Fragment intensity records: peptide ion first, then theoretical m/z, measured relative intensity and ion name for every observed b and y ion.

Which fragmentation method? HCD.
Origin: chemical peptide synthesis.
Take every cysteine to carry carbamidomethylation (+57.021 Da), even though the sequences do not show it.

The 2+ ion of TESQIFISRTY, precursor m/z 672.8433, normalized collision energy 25
182.081, 4 [y1]
231.098, 38 [b2]
283.129, 8 [y2]
318.130, 5 [b3]
439.230, 7 [y3]
446.188, 18 [b4]
526.262, 37 [y4]
531.783, 3 [b9^2+]
557.798, 4 [y9^2+]
559.272, 15 [b5]
582.306, 5 [b10^2+]
639.346, 30 [y5]
706.341, 5 [b6]
786.414, 100 [y6]
819.425, 4 [b7]
899.499, 44 [y7]
1027.557, 11 [y8]
1062.558, 8 [b9]
1114.589, 49 [y9]

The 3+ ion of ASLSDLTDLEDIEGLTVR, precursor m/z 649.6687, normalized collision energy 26
159.076, 27 [b2]
175.119, 24 [y1]
272.160, 7 [b3]
359.193, 9 [b4]
375.235, 10 [y3]
474.219, 7 [b5]
488.319, 12 [y4]
545.341, 100 [y5]
587.304, 17 [b6]
674.383, 90 [y6]
688.351, 11 [b7]
787.467, 12 [y7]
803.378, 17 [b8]
838.423, 6 [y15^2+]
902.494, 36 [y8]
916.462, 13 [b9]
1031.537, 18 [y9]
1045.505, 9 [b10]
1160.532, 45 [b11]
1259.648, 6 [y11]

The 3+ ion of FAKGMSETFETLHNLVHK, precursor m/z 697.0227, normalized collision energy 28
147.113, 19 [y1]
219.113, 7 [b2]
284.172, 25 [y2]
374.217, 6 [y6^2+]
404.229, 6 [b4]
481.283, 6 [y8^2+]
535.270, 7 [b5]
610.367, 10 [y5]
615.279, 7 [b11^2+]
622.302, 6 [b6]
747.426, 28 [y6]
777.899, 29 [y13^2+]
797.372, 10 [b14^2+]
843.419, 22 [y14^2+]
853.914, 12 [b15^2+]
871.930, 100 [y15^2+]
903.448, 30 [b16^2+]
935.978, 29 [y16^2+]
971.496, 9 [y17^2+]
971.978, 12 [b17^2+]

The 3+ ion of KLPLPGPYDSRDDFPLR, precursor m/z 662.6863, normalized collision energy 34
175.119, 10 [y1]
242.186, 7 [b2]
288.203, 1 [y2]
339.239, 1 [b3]
385.256, 5 [y3]
452.323, 1 [b4]
503.259, 29 [y8^2+]
532.324, 36 [y4]
560.773, 1 [y9^2+]
642.304, 1 [y10^2+]
647.351, 7 [y5]
690.831, 8 [y11^2+]
719.341, 13 [y12^2+]
727.867, 1 [b13^2+]
762.378, 2 [y6]
767.868, 100 [y13^2+]
824.410, 9 [y14^2+]
872.936, 69 [y15^2+]
929.478, 6 [y16^2+]
981.540, 1 [b9]
1005.511, 3 [y8]

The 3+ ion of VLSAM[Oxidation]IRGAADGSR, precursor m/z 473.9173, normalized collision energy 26
175.119, 1 [y1]
213.160, 8 [b2]
262.151, 1 [y2]
300.192, 1 [b3]
319.172, 6 [y3]
395.202, 1 [y8^2+]
434.199, 1 [y4]
451.744, 1 [y9^2+]
505.237, 1 [y5]
525.261, 2 [y10^2+]
560.780, 6 [y11^2+]
576.274, 1 [y6]
604.296, 100 [y12^2+]
633.295, 1 [y7]
660.838, 24 [y13^2+]

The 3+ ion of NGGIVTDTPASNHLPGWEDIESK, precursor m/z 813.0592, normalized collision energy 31
147.113, 7 [y1]
172.072, 47 [b2]
229.093, 100 [b3]
234.145, 20 [y2]
342.177, 42 [b4]
363.187, 7 [y3]
441.246, 5 [b5]
476.271, 11 [y4]
542.293, 2 [b6]
591.298, 7 [y5]
655.822, 2 [y11^2+]
720.341, 8 [y6]
756.360, 3 [y13^2+]
758.368, 3 [b8]
840.405, 27 [y15^2+]
890.929, 19 [y16^2+]
906.420, 3 [y7]
948.442, 15 [y17^2+]
963.442, 3 [y8]
998.966, 42 [y18^2+]
1048.500, 50 [y19^2+]
1060.495, 58 [y9]
1105.042, 5 [y20^2+]
1173.579, 8 [y10]
1310.638, 4 [y11]
1424.680, 2 [y12]
1511.713, 2 [y13]
1679.802, 3 [y15]

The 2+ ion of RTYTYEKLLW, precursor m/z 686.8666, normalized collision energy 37
205.097, 31 [y1]
318.181, 17 [y2]
421.219, 4 [b3]
471.738, 6 [b7^2+]
522.267, 16 [b4]
528.280, 54 [b8^2+]
559.360, 1 [y4]
584.822, 11 [b9^2+]
685.330, 32 [b5]
814.373, 100 [b6]
942.468, 62 [b7]
1055.552, 16 [b8]
1168.636, 2 [b9]

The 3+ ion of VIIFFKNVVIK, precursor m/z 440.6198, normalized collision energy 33
147.113, 100 [y1]
213.160, 27 [b2]
260.197, 46 [y2]
424.274, 20 [y7^2+]
458.334, 13 [y4]
497.808, 32 [y8^2+]
554.350, 30 [y9^2+]
572.377, 27 [y5]
700.472, 46 [y6]
847.540, 60 [y7]
994.608, 51 [y8]

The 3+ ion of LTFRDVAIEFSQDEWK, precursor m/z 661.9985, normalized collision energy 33
147.113, 15 [y1]
215.139, 21 [b2]
333.192, 22 [y2]
402.224, 8 [b7^2+]
462.235, 7 [y3]
577.262, 16 [y4]
732.404, 14 [b6]
792.352, 44 [y6]
803.441, 100 [b7]
916.525, 37 [b8]
939.421, 41 [y7]
1045.568, 32 [b9]
1068.463, 26 [y8]

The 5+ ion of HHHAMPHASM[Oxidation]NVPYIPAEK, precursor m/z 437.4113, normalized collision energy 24
147.113, 4 [y1]
206.596, 1 [b3^2+]
222.626, 24 [y4^2+]
242.114, 2 [b4^2+]
275.125, 7 [b2]
276.155, 10 [y2]
279.168, 1 [y5^2+]
283.463, 1 [b7^3+]
307.142, 1 [b8^3+]
307.634, 2 [b5^2+]
336.152, 5 [b9^3+]
347.193, 11 [y3]
356.161, 1 [b6^2+]
385.164, 10 [b10^3+]
409.226, 5 [y7^2+]
412.184, 1 [b3]
423.178, 24 [b11^3+]
424.690, 2 [b7^2+]
444.245, 100 [y4]
456.201, 11 [b12^3+]
460.209, 2 [b8^2+]
483.221, 1 [b4]
488.552, 3 [b13^3+]
503.725, 3 [b9^2+]
557.329, 6 [y5]
577.243, 13 [b10^2+]
614.262, 4 [b5]
634.264, 47 [b11^2+]
668.334, 1 [y12^2+]
683.798, 50 [b12^2+]
720.393, 3 [y6]
732.325, 1 [b13^2+]
813.856, 2 [b14^2+]
817.445, 16 [y7]
848.373, 1 [b7]
919.410, 1 [b8]

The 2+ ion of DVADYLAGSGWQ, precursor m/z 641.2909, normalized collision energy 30
147.076, 100 [y1]
215.103, 56 [b2]
286.140, 17 [b3]
333.156, 20 [y2]
390.177, 5 [y3]
401.167, 28 [b4]
477.209, 7 [y4]
534.231, 13 [y5]
564.230, 14 [b5]
605.268, 21 [y6]
677.314, 12 [b6]
718.352, 4 [y7]
748.351, 7 [b7]
805.373, 3 [b8]